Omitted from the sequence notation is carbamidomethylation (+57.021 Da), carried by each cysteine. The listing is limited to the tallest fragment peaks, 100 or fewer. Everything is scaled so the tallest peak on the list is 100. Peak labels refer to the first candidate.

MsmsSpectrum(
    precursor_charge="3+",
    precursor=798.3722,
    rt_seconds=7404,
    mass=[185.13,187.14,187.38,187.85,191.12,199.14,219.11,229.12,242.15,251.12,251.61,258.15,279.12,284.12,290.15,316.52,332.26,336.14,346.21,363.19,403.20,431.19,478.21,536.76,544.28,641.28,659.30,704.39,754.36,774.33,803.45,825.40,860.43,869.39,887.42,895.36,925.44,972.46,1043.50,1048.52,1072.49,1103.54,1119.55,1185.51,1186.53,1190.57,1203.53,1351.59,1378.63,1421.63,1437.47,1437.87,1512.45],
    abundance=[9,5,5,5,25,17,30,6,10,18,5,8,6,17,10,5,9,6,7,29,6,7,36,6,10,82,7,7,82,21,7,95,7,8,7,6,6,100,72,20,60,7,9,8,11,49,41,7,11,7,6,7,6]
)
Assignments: internal AL (185.13), internal FA-CO (191.12), internal FA (219.11), internal LD (229.12), internal LQ (242.15), internal MF-CO (251.12), y2-H2O (258.15), internal MF (279.12), b3 (284.12), internal AFA (290.15), internal GMF (336.14), y3 (363.19), a4 (403.20), b4 (431.19), y4 (478.21), b5 (544.28), y5 (641.28), b6 (659.30), y6 (754.36), b7 (774.33), y7 (825.40), b8-H2O (869.39), b8 (887.42), y8 (972.46), y9 (1043.50), b10 (1072.49), b11-H2O (1185.51), y10 (1190.57), b11 (1203.53), y12 (1378.63), b13 (1421.63)
Assignment: GPEFLDDLQGMFAFALYDSEK, high, 99%
Mods: none | Monoisotopic mass: 2392.0933 Da | Matched intensity: 84% | Species: Escherichia coli | Stretches of unproven order: G1-E3, S19-K21

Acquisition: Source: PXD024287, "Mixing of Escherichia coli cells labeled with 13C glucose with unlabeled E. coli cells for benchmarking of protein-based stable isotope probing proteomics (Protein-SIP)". Origin (species): Escherichia coli. The sample: strain: K-12; material: cell pellet; medium: M9 minimal medium with glucose. The digesting enzyme was trypsin. Peptides were fragmented with HCD and the spectra were recorded on Q Exactive Plus.